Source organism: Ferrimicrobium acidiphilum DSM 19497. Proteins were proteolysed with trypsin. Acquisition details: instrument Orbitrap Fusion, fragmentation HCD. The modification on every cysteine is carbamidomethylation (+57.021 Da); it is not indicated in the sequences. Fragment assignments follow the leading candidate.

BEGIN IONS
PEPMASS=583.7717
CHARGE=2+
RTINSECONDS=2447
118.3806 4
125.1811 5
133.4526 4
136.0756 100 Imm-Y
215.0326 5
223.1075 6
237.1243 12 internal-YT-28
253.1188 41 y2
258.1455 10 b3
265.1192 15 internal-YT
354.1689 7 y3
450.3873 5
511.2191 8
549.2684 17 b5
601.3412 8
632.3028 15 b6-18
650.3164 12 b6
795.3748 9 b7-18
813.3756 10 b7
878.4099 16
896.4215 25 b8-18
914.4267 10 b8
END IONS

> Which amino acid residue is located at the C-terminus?
Alanine [A].

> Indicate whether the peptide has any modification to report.
None to report.

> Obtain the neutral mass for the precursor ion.
Computed: 1165.529 Da. Method: (m/z − 1.00728) × 2.

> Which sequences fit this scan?
SGLQYTYTYA [99%]

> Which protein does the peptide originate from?
Leucine-specific-binding protein (livK, A0A0D8FQH3), residues 289 to 298.

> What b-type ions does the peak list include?
b3, b5, b6, b7 and b8.

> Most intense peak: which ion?
The ion observed at m/z 136.0756 is Imm-Y. It represents the immonium ion of tyrosine.

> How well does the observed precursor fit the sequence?
Referenced to the computed m/z of 583.7719, the error is -0.3 ppm.